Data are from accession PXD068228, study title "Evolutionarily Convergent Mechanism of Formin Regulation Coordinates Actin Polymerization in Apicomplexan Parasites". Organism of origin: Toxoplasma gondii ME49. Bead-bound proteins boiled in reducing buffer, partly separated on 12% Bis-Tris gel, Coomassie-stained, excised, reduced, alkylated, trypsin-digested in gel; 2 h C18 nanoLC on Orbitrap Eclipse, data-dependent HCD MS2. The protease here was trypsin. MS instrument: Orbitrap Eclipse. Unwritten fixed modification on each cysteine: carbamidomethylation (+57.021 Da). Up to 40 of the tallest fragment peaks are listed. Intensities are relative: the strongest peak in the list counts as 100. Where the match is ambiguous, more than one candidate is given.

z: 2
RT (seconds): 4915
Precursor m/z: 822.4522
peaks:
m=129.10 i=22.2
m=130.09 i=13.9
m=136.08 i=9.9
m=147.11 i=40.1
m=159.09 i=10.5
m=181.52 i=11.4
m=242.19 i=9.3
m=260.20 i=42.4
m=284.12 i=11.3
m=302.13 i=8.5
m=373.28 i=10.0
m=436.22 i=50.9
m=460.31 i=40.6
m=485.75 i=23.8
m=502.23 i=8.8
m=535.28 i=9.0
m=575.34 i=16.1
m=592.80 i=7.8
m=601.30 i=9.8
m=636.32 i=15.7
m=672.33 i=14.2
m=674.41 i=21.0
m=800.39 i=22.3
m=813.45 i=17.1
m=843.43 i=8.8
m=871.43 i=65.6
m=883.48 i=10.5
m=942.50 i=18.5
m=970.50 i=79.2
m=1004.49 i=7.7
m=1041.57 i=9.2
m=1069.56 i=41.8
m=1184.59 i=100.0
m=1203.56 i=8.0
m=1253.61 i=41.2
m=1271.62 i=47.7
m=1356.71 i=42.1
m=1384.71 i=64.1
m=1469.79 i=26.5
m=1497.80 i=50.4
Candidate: SREEVAQAVVDSLLK
ID confidence: almost certain
Mods: none
Chemical formula: C70H122N20O25
Calculated monoisotopic mass: 1642.8890 Da
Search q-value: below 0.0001
Source protein: Uncharacterized protein (TGME49_221870, S8GJI9)
Position in protein: 775-789
Neutral mass: 1642.890 Da
Labelled peaks: 129.10 -> y1-H2O, 130.09 -> y1-NH3, 147.11 -> y1, 242.19 -> y2-H2O, 260.20 -> y2, 284.12 -> internal-VDS-H2O, 302.13 -> internal-VDS, 373.28 -> y3, 436.22 -> b8²⁺, 460.31 -> y4, 485.75 -> b9²⁺, 502.23 -> b4, 535.28 -> b10²⁺, 575.34 -> y5, 592.80 -> b11²⁺, 601.30 -> b5, 636.32 -> b12²⁺, 672.33 -> b6, 674.41 -> y6, 800.39 -> b7, 813.45 -> precursor-H2O²⁺, 843.43 -> a8, 871.43 -> b8, 942.50 -> a9, 970.50 -> b9, 1041.57 -> a10, 1069.56 -> b10, 1184.59 -> b11, 1253.61 -> b12-H2O, 1271.62 -> b12, 1356.71 -> a13, 1384.71 -> b13, 1469.79 -> a14, 1497.80 -> b14